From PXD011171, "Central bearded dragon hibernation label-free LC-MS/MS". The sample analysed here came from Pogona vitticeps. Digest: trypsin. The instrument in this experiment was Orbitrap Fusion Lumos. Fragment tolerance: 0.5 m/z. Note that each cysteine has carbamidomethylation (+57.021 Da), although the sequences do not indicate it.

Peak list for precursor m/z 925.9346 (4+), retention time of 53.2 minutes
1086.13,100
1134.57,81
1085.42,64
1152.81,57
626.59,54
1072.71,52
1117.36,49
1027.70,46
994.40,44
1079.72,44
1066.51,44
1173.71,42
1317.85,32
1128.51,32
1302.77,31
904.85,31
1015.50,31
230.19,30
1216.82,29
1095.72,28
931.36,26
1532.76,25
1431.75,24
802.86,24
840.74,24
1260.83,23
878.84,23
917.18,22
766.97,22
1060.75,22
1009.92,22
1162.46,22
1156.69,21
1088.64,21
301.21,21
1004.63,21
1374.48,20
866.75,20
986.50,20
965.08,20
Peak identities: b3 230.19, b4 301.21, y6 626.59, y15²⁺ 766.97, y16²⁺ 802.86, y25³⁺ 840.74, y26³⁺ 878.84, y18²⁺ 931.36, y19-H2O²⁺ 986.50, y29³⁺ 994.40, y10 1015.50, y31³⁺ 1066.51, y11 1072.71, b22²⁺ or y32³⁺ 1085.42, y21²⁺ 1088.64, y22²⁺ 1117.36, y33³⁺ 1134.57, y23²⁺ 1152.81, y12-NH3 1156.69, y12 1173.71, y24²⁺ 1216.82, y13 1302.77, y14 1431.75, y15 1532.76
ID: GGDAFGDTSFLNSKAGEGEQEATEETGSSSKPGLLAR
Confidence in the match: 0.99
Mods: none | Elemental formula: C154H242N44O62 | Mass error: -1.2 ppm | Intensity explained: 63% | Bond coverage: 19 of 36 | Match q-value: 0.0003 | Protein: Cdc42 effector protein 4 (CDC42EP4, A0A6J0UNX5) | Protein's organism: Pogona vitticeps | Neutral mass: 3699.709 Da | Order not shown by the fragments: G1-D3, F5-G6, D7-T8, S9-L11, E17-E19, Q20-E21, S28-K31, P32-R37